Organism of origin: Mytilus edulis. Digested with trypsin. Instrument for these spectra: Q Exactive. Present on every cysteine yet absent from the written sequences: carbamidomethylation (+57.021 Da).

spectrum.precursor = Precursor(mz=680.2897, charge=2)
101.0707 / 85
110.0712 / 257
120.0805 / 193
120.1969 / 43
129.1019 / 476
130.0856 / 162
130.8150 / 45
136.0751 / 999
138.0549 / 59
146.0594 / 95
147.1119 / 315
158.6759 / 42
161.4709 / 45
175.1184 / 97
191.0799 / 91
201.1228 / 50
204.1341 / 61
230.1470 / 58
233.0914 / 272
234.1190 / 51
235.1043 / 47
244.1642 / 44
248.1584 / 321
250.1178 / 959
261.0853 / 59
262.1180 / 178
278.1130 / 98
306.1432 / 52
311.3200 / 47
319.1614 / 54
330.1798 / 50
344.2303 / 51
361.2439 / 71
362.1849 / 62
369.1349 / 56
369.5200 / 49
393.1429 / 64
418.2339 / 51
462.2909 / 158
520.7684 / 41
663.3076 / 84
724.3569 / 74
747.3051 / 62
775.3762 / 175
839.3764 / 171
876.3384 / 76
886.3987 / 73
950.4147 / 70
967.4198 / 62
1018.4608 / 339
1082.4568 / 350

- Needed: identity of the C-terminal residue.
  It is lysine (K).

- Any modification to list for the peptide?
  The answer is yes: oxidation on M6.

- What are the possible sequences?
  NYDQDM(ox)DTLTK
Estimated probability: 0.99

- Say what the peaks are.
  - Q immonium, 101.07
- y1-18, 129.10
- y1-17, 130.09
- Y immonium, 136.08
- y1, 147.11
- y2-18, 230.15
- y2, 248.16
- a2, 250.12
- b2-17, 261.09
- b2, 278.11
- y3, 361.24
- b3, 393.14
- y4, 462.29
- y6, 724.36
- y7-64, 775.38
- y7, 839.38
- y8-17, 950.41
- y9-64, 1018.46
- y9, 1082.46